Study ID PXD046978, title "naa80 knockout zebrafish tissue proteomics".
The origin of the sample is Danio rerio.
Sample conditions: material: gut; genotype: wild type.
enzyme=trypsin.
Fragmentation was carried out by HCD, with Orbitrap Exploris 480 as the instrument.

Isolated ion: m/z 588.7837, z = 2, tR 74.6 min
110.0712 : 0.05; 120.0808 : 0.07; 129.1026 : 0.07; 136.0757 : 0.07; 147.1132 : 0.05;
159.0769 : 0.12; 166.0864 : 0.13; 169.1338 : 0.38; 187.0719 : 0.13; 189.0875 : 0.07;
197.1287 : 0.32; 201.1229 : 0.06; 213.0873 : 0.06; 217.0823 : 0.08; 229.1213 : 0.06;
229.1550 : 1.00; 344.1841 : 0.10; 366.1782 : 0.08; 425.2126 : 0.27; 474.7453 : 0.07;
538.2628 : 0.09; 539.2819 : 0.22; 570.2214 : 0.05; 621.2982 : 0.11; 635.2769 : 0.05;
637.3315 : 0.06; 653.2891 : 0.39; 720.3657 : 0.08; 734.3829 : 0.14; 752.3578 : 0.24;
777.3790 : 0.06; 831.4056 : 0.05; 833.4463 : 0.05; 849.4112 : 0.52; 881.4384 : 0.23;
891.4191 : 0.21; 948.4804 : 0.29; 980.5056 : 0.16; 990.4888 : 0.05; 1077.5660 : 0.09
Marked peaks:
- 891.4191: y7+
- 187.0719: b2+
- 159.0769: a2+
- 129.1026: y1-H2O+
- 777.3790: y6+
- 990.4888: y8+
- 147.1132: y1+
Assignment: DAVNDESWLK (75%)
Measured neutral mass: 1175.553 Da